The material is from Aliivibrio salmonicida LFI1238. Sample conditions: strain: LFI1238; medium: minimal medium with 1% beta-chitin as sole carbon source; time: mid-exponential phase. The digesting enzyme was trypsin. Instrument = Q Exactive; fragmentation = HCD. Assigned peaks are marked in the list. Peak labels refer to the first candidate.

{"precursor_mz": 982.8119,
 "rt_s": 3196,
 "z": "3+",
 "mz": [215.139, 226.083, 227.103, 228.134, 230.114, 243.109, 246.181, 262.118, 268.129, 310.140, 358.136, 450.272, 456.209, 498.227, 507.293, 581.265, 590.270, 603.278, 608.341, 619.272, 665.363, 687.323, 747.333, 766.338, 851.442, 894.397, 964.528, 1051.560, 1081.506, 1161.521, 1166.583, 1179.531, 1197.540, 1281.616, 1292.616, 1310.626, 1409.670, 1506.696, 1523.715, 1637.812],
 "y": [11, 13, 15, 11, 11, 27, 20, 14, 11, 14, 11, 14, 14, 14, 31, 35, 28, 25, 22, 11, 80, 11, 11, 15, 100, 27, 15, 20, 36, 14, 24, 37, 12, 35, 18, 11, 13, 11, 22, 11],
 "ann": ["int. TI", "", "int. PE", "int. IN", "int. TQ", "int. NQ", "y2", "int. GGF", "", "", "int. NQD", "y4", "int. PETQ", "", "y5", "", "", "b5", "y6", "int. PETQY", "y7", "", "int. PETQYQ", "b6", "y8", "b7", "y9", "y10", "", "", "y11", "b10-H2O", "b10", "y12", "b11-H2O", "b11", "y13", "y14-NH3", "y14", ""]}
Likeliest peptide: FPETQYQTTTIINQDDSIWGTGGFVK
How sure: confident
Calculated monoisotopic mass: 2945.4083 Da
Matched intensity: 79%
Cleavages seen: 17 of 25
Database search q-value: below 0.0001
Neutral mass: 2945.414 Da